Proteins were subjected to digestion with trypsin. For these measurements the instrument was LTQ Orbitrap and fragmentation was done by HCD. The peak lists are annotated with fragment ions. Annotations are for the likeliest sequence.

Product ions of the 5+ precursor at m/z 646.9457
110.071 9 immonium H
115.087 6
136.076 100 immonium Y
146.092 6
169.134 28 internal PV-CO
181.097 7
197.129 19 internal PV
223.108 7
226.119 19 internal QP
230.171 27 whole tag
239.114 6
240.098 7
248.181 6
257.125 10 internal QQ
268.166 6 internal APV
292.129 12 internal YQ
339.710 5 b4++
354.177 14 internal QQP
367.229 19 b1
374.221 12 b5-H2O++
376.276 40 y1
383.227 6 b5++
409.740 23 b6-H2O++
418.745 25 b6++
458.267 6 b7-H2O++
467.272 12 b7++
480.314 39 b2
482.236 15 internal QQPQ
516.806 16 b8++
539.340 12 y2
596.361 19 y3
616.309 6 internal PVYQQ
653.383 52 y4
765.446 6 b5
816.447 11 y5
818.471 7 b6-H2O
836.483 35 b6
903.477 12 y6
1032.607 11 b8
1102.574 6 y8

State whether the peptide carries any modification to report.
Yes. Modification entry: a TMT 6/10/11-plex tag on the N-terminus and a TMT 6/10/11-plex tag on K25.

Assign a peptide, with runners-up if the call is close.
(tmt)-HIPTSAPVYQQPQQQPVAQSYGGYK(tmt)
Reliability: confident

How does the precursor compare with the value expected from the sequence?
The computed m/z is 646.9458; the error is therefore -0.1 ppm.

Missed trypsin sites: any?
Missed cleavages: none.

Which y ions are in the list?
y1, y2, y3, y4, y5, y6 and y8.

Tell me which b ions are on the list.
b1, b2, b4, b5, b6, b7 and b8.